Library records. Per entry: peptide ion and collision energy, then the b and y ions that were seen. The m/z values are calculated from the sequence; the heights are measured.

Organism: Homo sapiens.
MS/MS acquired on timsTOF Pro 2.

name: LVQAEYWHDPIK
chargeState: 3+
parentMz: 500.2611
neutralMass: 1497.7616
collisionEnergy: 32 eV
data:
- [357.250, 100, "y3"]
- [472.277, 6, "y4"]
- [609.336, 68, "y5"]
- [643.812, 19, "y10(2+)"]
- [795.415, 27, "y6"]
- [958.478, 49, "y7"]
- [1087.521, 28, "y8"]
- [1158.558, 17, "y9"]

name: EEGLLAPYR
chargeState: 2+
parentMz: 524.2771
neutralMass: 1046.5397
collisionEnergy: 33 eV
data:
- [316.114, 77, "b3"]
- [435.235, 88, "y3"]
- [506.272, 100, "y4"]
- [619.356, 63, "y5"]
- [732.440, 45, "y6"]
- [789.462, 55, "y7"]
- [918.504, 46, "y8"]

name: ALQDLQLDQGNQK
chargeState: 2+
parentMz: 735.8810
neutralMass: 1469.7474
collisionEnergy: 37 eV
data:
- [313.187, 60, "b3"]
- [428.214, 87, "b4"]
- [446.236, 38, "y4"]
- [541.298, 45, "b5"]
- [574.294, 19, "y5"]
- [669.357, 84, "b6"]
- [689.321, 35, "y6"]
- [782.441, 32, "b7"]
- [802.405, 100, "y7"]
- [897.468, 25, "b8"]
- [930.464, 41, "y8"]
- [1043.548, 44, "y9"]
- [1158.575, 35, "y10"]
- [1286.634, 12, "y11"]

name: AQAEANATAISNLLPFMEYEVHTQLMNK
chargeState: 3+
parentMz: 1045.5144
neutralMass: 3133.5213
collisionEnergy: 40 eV
data:
- [392.196, 98, "y3"]
- [400.183, 38, "b4"]
- [471.220, 57, "b5"]
- [585.263, 57, "b6"]
- [656.300, 38, "b7"]
- [757.348, 40, "b8"]
- [828.385, 53, "b9"]
- [871.445, 64, "y7"]
- [941.469, 10, "b10"]
- [1097.537, 42, "y18(2+)"]
- [1154.079, 25, "y19(2+)"]
- [1189.598, 100, "y20(2+)"]
- [1240.122, 34, "y21(2+)"]
- [1332.662, 44, "y23(2+)"]
- [1368.712, 73, "b14"]
- [1468.220, 53, "y26(2+)"]

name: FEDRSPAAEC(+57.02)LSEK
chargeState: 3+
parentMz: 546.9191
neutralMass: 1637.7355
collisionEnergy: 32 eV
data:
- [277.118, 7, "b2"]
- [318.655, 74, "y5(2+)"]
- [363.187, 96, "y3"]
- [366.669, 100, "b6(2+)"]
- [476.271, 70, "y4"]
- [546.255, 48, "y10(2+)"]
- [548.246, 58, "b4"]
- [624.306, 91, "y11(2+)"]
- [635.278, 60, "b5"]
- [636.302, 40, "y5"]
- [681.820, 52, "y12(2+)"]
- [746.341, 79, "y13(2+)"]
- [765.345, 30, "y6"]
- [803.368, 47, "b7"]
- [836.382, 28, "y7"]
- [874.405, 33, "b8"]
- [907.419, 8, "y8"]
- [1004.472, 56, "y9"]